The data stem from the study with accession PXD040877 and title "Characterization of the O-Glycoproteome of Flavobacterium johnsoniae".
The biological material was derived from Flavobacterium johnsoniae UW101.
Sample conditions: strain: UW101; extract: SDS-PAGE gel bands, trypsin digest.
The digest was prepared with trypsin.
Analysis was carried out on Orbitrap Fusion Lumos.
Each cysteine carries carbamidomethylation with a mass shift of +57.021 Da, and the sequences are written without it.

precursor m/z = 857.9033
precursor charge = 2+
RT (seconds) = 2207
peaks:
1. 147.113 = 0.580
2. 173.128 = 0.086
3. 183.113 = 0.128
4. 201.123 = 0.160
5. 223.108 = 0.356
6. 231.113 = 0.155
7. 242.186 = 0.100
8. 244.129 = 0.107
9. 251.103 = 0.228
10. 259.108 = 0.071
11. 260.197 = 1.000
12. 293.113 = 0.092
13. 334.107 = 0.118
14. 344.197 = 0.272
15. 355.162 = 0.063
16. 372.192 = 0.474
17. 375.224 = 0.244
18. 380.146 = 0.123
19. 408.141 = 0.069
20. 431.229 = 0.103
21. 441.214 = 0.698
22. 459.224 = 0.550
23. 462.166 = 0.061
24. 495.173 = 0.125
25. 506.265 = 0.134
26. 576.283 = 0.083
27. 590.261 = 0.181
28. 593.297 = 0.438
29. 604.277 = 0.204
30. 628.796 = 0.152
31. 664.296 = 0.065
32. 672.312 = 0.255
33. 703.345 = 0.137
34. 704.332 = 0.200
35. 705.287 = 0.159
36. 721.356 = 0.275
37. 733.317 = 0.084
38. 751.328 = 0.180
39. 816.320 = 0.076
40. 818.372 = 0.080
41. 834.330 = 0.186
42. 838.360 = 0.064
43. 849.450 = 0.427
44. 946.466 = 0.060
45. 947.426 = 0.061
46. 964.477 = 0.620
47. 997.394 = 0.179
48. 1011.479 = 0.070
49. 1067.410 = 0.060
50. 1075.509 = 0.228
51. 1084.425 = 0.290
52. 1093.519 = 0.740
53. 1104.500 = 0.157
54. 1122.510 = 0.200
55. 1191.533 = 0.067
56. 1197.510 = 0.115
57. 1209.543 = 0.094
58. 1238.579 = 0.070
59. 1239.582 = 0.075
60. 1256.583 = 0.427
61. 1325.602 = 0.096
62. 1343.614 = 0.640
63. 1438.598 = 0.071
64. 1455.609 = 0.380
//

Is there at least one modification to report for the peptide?
Yes. Modification list: cyclisation to pyroglutamate on the N-terminus.

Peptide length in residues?
Residues: 14.

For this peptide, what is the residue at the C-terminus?
K, that is, lysine.

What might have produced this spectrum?
* [Gln->pyro-Glu]-QFISYEDKQSMDLK: 99%

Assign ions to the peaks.
ion	m/z
y1	147.113
int(IS-CO)	173.128
int(IS-H2O)	183.113
int(IS)	201.123
int(SY-CO)	223.108
a2	231.113
y2-H2O	242.186
int(DK)	244.129
int(SY)	251.103
b2	259.108
y2	260.197
int(YE)	293.113
int(SMD)	334.107
a3	344.197
b3-NH3	355.162
b3	372.192
y3	375.224
int(SYE)	380.146
int(YED)	408.141
a4	431.229
b4-H2O	441.214
b4	459.224
int(QSMD)	462.166
int(SYED)	495.173
y4	506.265
y5	593.297
b5-H2O	604.277
y10^2	628.796
y11^2	672.312
y6-H2O	703.345
y6-NH3	704.332
y6	721.356
b6-H2O	733.317
b6	751.328
y7	849.450
y8-H2O	946.466
y8	964.477
y9-H2O	1075.509
y9	1093.519
b9-H2O	1104.500
b9	1122.510
b10-H2O	1191.533
b10	1209.543
y10-H2O	1238.579
y10-H2O M+1	1239.582
y10	1256.583
y11-H2O	1325.602
y11	1343.614
b12	1455.609

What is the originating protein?
Chitinase ChiA (chiA, A5FB63), residues 413 to 426.

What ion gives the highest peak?
The annotation at m/z 260.197 is y2, which stands for the last 2 residues (LK), charge 1+.